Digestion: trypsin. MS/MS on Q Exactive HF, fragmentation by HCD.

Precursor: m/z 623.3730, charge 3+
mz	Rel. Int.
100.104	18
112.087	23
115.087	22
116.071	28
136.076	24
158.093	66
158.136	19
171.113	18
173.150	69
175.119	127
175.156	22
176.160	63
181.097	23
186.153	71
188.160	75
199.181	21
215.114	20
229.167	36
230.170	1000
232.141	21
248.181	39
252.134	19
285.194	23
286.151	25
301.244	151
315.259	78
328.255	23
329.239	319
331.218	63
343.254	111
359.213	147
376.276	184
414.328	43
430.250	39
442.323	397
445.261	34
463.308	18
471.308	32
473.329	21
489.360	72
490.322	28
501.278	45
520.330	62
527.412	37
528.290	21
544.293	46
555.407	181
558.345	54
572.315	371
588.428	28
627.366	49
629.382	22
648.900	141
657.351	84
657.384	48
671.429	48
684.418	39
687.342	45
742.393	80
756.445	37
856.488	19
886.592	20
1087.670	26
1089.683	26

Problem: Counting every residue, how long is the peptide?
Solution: 14 residues in total.

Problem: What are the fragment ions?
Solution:
| m/z | ion |
|---|---|
| 112.087 | R-NH3 immonium |
| 158.093 | y1-NH3 |
| 175.119 | y1 |
| 215.114 | y2-NH3 |
| 230.170 | whole tag |
| 232.141 | y2 |
| 286.151 | y3-NH3 |
| 301.244 | a1 |
| 329.239 | b1 |
| 414.328 | a2 |
| 442.323 | b2 |
| 501.278 | y5 |
| 527.412 | a3 |
| 555.407 | b3 |
| 572.315 | y6 |
| 627.366 | int. PGK(tmt)D |
| 648.900 | b8 2+ |
| 657.351 | y11 2+ |
| 684.418 | b9 2+ |
| 687.342 | y7 |
| 742.393 | int. PGK(tmt)DD |

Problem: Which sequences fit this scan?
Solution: (tmt)-VLIPGK(tmt)DDAPTAGR
Match confidence: 99%